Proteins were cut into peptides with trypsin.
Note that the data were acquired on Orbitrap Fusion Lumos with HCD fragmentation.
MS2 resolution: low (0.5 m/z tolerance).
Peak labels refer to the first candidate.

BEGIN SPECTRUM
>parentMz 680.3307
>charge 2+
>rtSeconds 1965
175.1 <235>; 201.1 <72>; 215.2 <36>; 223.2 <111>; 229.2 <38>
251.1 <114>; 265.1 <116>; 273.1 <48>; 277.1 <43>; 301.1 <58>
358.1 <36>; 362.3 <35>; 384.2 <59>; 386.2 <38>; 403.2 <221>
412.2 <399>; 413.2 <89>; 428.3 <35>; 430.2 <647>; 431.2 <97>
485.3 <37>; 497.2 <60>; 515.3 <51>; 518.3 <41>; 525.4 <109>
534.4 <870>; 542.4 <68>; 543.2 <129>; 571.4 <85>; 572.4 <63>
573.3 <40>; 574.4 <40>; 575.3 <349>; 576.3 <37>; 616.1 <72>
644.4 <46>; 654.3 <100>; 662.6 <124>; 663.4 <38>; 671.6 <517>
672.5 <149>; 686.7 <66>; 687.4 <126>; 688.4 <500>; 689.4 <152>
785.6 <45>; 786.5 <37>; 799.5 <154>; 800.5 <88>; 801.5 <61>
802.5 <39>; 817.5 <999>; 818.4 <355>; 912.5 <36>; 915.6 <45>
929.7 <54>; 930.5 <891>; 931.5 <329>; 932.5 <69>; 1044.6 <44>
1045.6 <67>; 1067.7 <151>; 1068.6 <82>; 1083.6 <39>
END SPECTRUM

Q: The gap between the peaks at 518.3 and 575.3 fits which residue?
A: gap=57.0; residue=glycine (G); residue mass=57.0

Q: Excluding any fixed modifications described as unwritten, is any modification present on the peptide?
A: Nope.

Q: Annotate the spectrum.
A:
175.1 y1 +R
403.2 y3 +LD
518.3 y4 +D
575.3 y5 +G
688.4 y6 +L
817.5 y7 +E
930.5 y8 +I
1067.7 y9 +H
534.4 y9(2+)
430.2 b3 +EYH
543.2 b4 +I
785.6 b6 +EL
386.2 y3-17
799.5 y7-18
912.5 y8-18
412.2 b3-18
654.3 b5-18
265.1 a2
515.3 a4
644.4 a5
525.4 b4-18 or y9-18(2+)
671.6 p-18(2+)
413.2 b3-18+i
431.2 b3+i
576.3 y5+i
689.4 y6+i
800.5 y7-18+i
818.4 y7+i
931.5 y8+i
1068.6 y9+i

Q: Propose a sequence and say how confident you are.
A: EYHIELGDLDR (prob. 99%)